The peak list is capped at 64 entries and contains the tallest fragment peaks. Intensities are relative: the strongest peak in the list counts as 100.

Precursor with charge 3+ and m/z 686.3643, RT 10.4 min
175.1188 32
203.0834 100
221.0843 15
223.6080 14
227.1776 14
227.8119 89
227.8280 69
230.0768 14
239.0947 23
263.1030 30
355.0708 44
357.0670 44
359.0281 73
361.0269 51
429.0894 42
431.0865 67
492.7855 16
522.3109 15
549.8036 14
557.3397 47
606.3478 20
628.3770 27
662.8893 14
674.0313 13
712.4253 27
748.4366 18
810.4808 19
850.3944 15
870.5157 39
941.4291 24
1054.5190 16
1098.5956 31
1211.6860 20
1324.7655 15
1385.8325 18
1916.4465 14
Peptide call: FDDNAAVLLNNNKAPIATR 0.50; or FDDNAAVILNNNKAPIATR 0.50
These differ only by I and L, which have the same mass.
Neutral mass: 2056.071 Da
Assigned peaks for the leading candidate: y1+ at 175.1188, y5+ at 557.3397, y6+ at 628.3770, y8+ at 870.5157, y9++ at 492.7855, y10+ at 1098.5956, y10++ at 549.8036, y11+ at 1211.6860, y11++ at 606.3478, y12+ at 1324.7655, y12++ at 662.8893, y13++ at 712.4253, b2+ at 263.1030

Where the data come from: Cleaved with trypsin. The mass spectrometer was Orbitrap Exploris 240.